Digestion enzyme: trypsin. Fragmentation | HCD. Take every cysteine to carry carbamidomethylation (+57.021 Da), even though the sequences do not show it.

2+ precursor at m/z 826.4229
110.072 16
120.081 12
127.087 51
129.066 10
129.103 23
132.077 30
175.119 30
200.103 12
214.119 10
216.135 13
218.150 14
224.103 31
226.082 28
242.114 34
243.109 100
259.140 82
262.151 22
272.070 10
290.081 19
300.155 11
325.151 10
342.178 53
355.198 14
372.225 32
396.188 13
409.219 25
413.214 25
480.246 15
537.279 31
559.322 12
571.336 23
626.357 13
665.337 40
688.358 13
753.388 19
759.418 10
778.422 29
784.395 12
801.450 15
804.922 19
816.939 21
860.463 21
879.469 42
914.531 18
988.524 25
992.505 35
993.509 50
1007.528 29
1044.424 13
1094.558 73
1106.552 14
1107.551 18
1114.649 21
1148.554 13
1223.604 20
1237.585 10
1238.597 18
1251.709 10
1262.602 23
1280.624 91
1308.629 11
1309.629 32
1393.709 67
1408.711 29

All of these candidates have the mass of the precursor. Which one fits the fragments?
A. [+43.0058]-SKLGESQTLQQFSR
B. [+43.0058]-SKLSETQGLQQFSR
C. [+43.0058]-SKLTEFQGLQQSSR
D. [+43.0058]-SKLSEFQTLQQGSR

Final answer: A, [+43.0058]-SKLGESQTLQQFSR. A count of matched b and y ions gives 14 for A, 10 for B, 6 for C and 6 for D.

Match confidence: secure, 99%
Interpreted peaks: 1280.624 [y(11)] | 259.140 [b(2)] | 1094.558 [y(9)] | 1393.709 [y(12)] | 879.469 [y(7)] | 665.337 [y(5)] | 242.114 [b(2)-NH3] | 372.225 [b(3)] | 537.279 [y(4)] | 175.119 [y(1)] | 1007.528 [y(8)] | 778.422 [y(6)] | 409.219 [y(3)] | 1262.602 [y(11)-H2O] | 262.151 [y(2)] | 1223.604 [y(10)] | 355.198 [b(3)-NH3] | 688.358 [y(12)-H2O^2] | 120.081 [Imm-F] | 300.155 [LGE internal]
Probably co-isolated: ECVNCGATSTPLWR [z=2] - 290.081 [b(2)] | 571.336 [y(4)] | 759.418 [y(6)] | 860.463 [y(7)] | 988.524 [y(9)] | 1148.554 [y(10)]